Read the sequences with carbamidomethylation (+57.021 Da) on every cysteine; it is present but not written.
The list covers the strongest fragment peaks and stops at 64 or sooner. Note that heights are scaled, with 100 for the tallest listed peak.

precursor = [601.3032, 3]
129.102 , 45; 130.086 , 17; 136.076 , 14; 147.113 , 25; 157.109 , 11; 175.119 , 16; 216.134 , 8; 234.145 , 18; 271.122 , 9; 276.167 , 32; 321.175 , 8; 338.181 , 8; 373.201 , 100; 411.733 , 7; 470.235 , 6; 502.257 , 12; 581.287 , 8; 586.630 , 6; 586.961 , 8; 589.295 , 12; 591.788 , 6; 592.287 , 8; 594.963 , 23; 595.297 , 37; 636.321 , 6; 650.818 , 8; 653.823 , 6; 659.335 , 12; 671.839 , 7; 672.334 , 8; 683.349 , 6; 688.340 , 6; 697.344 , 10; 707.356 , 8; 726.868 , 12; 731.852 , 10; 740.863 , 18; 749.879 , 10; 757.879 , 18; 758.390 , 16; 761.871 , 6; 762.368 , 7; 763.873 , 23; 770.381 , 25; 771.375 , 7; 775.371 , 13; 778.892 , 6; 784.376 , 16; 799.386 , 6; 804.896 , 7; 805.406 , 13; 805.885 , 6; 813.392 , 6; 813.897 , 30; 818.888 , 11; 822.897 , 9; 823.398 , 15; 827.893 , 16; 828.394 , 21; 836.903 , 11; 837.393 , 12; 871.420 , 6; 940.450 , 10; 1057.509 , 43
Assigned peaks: 175.119 [y1 +R], 276.167 [y2 +T], 502.257 [y4 +PE], 373.201 [y6^2+ +SR], 636.321 [y12^2+], 671.839 [y13^2+ +A], 707.356 [y14^2+ +A], 757.879 [y15^2+ +T], 659.335 [b7], 758.390 [b8 +V], 1057.509 [b11 +SPD], 650.818 [b13^2+ +SR], 763.873 [b15^2+ +PE], 157.109 [y1-H2O], 321.175 [y5-NH3^2+], 940.450 [y8-NH3], 470.235 [y8-H2O^2+], 271.122 [b2-NH3], 828.394 [b9-NH3], 805.885 [b16-NH3^2+], 595.297 [prec-H2O^3+], 672.334 [y13^2+ isotope]
Candidate: MRTAAGAVSPDSRPETR
Assignment confidence: 99%
Modifications: none | Chemical formula: C72H124N26O26S | Backbone bonds with an ion: 10 of 16 | Order not shown by the fragments: M1-R2, G6-A7, S9-D11, S12-R13, P14-E15

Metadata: Experimental condition: run type: standard. Ion dissociation was performed by HCD. Origin: chemical peptide synthesis.